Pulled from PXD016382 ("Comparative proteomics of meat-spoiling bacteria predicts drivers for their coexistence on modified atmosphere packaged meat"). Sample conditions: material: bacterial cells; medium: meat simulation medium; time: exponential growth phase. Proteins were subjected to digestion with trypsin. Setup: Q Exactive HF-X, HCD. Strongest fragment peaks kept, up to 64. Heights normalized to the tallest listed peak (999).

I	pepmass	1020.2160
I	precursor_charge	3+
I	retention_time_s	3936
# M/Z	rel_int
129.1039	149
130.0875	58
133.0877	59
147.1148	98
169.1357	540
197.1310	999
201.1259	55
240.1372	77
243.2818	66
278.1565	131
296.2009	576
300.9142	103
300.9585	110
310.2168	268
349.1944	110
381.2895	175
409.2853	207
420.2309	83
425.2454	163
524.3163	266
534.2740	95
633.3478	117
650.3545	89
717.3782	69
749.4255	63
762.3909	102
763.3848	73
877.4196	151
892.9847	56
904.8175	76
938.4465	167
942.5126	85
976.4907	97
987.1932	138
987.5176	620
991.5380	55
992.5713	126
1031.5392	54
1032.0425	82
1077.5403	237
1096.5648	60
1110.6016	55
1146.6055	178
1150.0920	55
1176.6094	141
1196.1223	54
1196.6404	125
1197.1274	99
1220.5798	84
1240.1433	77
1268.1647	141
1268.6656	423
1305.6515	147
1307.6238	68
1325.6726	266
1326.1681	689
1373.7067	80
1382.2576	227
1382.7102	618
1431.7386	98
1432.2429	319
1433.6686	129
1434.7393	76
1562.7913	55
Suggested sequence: VPVIDGSVTELTATLEKEVTVDEVNAAMK - very high, 99%
PTMs: none
Order not fixed by the main ion series: G6-S7, T9-L15
Fragment annotation: 129.1039 is y1-H2O, 130.0875 is y1-NH3, 147.1148 is y1, 169.1357 is a2, 197.1310 is b2, 201.1259 is int VT, 278.1565 is y2, 296.2009 is b3, 310.2168 is int PVI, 349.1944 is y3, 381.2895 is a4, 409.2853 is b4, 420.2309 is y4, 425.2454 is int PVID, 524.3163 is b5, 534.2740 is y5, 633.3478 is y6, 650.3545 is b7-H2O, 717.3782 is y13^2+, 749.4255 is b8-H2O, 762.3909 is y7, 877.4196 is y8, 976.4907 is y9, 987.1932 is y28^3+, 991.5380 is b19^2+, 1077.5403 is y10, 1146.6055 is y21^2+, 1176.6094 is y11, 1196.1223 is y22^2+, 1268.1647 is y24^2+, 1305.6515 is y12, 1325.6726 is y25^2+, 1326.1681 is y25^2+ iso1, 1373.7067 is y26-NH3^2+, 1431.7386 is y27^2+, 1432.2429 is y27^2+ iso1, 1562.7913 is y14